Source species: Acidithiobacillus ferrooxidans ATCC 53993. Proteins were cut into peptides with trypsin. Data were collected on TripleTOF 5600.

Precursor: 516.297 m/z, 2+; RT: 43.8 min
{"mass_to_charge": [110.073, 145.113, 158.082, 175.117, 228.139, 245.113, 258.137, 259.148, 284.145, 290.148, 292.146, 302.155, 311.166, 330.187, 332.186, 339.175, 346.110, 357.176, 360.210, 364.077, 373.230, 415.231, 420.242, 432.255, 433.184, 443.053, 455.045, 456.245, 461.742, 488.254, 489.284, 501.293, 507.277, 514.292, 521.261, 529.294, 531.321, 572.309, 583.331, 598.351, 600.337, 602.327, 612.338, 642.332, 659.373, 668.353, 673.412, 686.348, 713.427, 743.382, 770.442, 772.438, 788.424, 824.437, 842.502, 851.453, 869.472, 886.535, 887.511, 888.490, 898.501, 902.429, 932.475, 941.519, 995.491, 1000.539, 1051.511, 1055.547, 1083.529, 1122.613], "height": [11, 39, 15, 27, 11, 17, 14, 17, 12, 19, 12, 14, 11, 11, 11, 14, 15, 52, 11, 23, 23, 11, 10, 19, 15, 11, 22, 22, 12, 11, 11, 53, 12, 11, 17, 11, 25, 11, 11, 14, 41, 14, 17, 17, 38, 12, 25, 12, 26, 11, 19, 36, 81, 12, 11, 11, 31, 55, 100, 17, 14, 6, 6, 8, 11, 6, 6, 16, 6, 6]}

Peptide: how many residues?
The peptide is 8 residues long.

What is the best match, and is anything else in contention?
- [iTRAQ4plex]-VEQVIGSR (confident, 99%)

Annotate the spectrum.
| m/z | ion |
|---|---|
| 175.117 | y1 |
| 432.255 | y4 |
| 531.321 | y5 |
| 659.373 | y6 |
| 330.187 | y6++ |
| 788.424 | y7 |
| 600.337 | b4 |
| 713.427 | b5 |
| 770.442 | b6 |
| 415.231 | y4-NH3 |
| 514.292 | y5-NH3 |
| 583.331 | b4-NH3 |
| 357.176 | int. EQV |

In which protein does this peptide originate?
IclR family transcriptional regulator (A4H96_02725, A0A179BN89), residues 131 to 138 (shared; other genes: 1).

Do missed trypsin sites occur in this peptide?
Count: 0.

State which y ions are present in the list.
y1, y4, y5, y6 and y7.